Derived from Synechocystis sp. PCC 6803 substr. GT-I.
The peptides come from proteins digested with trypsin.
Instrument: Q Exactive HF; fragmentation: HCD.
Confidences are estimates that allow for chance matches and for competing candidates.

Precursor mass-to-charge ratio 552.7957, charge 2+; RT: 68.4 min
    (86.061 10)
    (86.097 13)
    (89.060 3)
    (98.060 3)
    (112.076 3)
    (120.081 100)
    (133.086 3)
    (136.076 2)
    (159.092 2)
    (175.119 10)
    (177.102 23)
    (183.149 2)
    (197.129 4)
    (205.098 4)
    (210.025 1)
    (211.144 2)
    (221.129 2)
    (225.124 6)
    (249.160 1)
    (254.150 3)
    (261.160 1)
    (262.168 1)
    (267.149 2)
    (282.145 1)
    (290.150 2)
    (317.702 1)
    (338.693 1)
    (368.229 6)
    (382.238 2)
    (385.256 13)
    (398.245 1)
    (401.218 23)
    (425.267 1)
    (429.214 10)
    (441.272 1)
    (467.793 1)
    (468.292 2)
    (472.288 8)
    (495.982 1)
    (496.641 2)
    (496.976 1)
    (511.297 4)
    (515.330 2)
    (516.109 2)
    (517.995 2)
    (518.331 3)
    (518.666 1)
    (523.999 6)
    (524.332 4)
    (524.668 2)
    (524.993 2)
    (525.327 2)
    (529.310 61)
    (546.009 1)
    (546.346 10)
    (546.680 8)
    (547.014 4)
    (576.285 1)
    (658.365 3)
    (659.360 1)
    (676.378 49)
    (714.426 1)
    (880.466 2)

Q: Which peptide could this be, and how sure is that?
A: [-17.0265]-QLGFFGSPIR (confident)

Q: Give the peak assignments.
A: 86.097 = immonium L/I; 120.081 = immonium F; 175.119 = y1+; 177.102 = GF-CO internal; 183.149 = PI-CO internal; 197.129 = a2+; 205.098 = GF internal; 211.144 = PI internal; 225.124 = b2+; 254.150 = a3+; 282.145 = b3+; 338.693 = y6++; 368.229 = y3-NH3+; 385.256 = y3+; 401.218 = a4+; 429.214 = b4+; 472.288 = y4+; 511.297 = y5-H2O+; 529.310 = y5+; 576.285 = b5+; 658.365 = y6-H2O+; 676.378 = y6+; 880.466 = y8+